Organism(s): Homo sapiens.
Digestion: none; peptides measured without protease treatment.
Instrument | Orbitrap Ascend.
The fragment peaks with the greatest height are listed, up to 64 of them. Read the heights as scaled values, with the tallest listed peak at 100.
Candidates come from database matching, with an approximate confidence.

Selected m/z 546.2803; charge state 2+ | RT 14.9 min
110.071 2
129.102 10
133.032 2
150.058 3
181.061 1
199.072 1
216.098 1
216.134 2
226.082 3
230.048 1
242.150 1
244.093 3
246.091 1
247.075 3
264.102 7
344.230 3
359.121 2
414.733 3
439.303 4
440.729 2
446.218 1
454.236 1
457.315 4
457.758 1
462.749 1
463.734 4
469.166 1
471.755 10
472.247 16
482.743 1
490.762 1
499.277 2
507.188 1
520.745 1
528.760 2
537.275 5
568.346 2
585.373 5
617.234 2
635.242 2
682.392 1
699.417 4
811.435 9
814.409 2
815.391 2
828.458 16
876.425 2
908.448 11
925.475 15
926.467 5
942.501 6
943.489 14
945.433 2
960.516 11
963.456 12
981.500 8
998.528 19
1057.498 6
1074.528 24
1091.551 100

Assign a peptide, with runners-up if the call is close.
KSKIQNENM
Certainty: 0.99
Other possibilities: n/a

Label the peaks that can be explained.
y1 150.058
y2 264.102
y4 507.188
y5 635.242
y7 876.425
y8 963.456
b2 216.134
b3 344.230
b4 457.315
b5 585.373
b6 699.417
b7 828.458
b7^2 414.733
b8 942.501
b8^2 471.755
y2-H2O 246.091
y2-NH3 247.075
y5-H2O 617.234
b4-H2O 439.303
b5-NH3 568.346
b6-NH3 682.392
b7-NH3 811.435
b8-NH3 925.475
b8-H2O^2 462.749
precursor-H2O^2 537.275
precursor 1091.551